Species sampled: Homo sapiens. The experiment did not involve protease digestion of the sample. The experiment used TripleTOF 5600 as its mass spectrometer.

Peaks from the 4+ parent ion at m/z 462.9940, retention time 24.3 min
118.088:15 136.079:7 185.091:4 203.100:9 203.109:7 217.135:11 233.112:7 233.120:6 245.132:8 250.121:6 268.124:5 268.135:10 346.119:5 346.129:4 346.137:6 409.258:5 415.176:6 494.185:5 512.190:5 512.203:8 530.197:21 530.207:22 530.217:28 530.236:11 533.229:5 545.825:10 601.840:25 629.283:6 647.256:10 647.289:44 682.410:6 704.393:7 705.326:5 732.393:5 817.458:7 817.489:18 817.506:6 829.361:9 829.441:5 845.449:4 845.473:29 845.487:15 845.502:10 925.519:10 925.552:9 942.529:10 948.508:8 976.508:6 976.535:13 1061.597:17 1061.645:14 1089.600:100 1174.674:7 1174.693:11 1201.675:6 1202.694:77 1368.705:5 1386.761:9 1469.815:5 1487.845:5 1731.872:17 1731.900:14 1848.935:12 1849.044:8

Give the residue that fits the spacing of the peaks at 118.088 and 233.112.
Gap of 115.024 observed, consistent with residue mass 115.027 for aspartate (D).

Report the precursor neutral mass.
1847.947 Da, obtained as 4 × (m/z − 1.00728).

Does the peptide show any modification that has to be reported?
No modifications to list.

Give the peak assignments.
y_1 at 118.088; PS internal at 185.091; PF-CO internal at 217.135; y_2 at 233.112; PF internal at 245.132; TED internal at 346.119; PSTE internal at 415.176; PSTED internal at 530.207; b_9 2+ at 601.840; y_6-H2O at 629.283; y_6 at 647.289; a_5 at 704.393; b_5 at 732.393; a_6 at 817.489; b_6 at 845.473; b_7-NH3 at 925.519; b_7 at 942.529; a_8 at 1061.597; b_8 at 1089.600; a_9 at 1174.693; b_9 at 1202.694; b_11 at 1386.761; b_12-H2O at 1469.815; b_12 at 1487.845; b_14 at 1731.872

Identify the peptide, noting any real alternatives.
RKFHYLPFLPSTEDV
Confidence: 99%
Alternatives: none